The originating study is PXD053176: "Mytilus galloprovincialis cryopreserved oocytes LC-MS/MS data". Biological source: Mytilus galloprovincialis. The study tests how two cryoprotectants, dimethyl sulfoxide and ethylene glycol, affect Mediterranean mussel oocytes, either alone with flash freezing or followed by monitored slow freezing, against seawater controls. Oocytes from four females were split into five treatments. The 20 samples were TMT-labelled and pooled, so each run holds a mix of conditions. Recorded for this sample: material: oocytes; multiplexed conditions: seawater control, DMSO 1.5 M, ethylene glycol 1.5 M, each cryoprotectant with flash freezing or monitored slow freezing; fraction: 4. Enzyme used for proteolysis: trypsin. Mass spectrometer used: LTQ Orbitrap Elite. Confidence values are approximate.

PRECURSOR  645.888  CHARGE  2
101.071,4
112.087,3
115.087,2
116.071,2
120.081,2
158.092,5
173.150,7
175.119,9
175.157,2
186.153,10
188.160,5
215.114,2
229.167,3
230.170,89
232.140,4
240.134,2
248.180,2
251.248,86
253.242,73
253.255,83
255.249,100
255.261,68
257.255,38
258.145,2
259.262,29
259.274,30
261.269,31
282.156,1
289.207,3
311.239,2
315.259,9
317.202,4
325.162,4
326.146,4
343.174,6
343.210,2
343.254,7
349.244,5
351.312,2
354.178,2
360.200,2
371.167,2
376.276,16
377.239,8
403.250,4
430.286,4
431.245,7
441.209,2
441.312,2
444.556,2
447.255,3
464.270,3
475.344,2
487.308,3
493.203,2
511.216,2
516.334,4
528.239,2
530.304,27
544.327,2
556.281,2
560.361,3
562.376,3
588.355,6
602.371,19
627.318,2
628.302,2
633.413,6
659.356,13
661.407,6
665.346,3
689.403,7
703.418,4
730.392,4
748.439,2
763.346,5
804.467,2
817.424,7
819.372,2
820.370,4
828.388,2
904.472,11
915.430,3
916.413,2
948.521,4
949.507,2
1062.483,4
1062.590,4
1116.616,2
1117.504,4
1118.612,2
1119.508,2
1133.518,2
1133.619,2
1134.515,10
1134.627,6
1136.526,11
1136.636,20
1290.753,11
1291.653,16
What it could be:
1. [TMT6plex]-LSGTTPEK[TMT6plex] (90%)
PTMs: a TMT 6/10/11-plex tag on the N-terminus and a TMT 6/10/11-plex tag on K8; Calculated monoisotopic mass: 1289.7597 Da; Bond coverage: 6 of 7; Protein match: Uncharacterized protein (MGAL_10B068436, A0A8B6HIH3); Location: 1896-1903; Protein's organism: Mytilus galloprovincialis; Neutral mass: 1289.761 Da; Order not fixed by the main ion series: P6-E7
Peaks accounted for: tag ion 230.170 | a1+ 315.259 | y4-H2O++ 343.210 | b1+ 343.254 | y1+ 376.276 | b2+ 430.286 | y6++ 431.245 | b3+ 487.308 | a4+ 560.361 | b4+ 588.355 | y3+ 602.371 | a5+ 661.407 | b5+ 689.403 | y4+ 703.418 | y5+ 804.467 | y7+ 948.521
Further peaks fit a co-eluting peptide: [TMT6plex]-SNIDASVK[TMT6plex], charge 2, m/z 646.39; its peaks: y2+ 475.344 | b3+ 544.327 | y3+ 562.376 | y4+ 633.413 | b4+ 659.356 | b5+ 730.392 | y5+ 748.439 | b6+ 817.424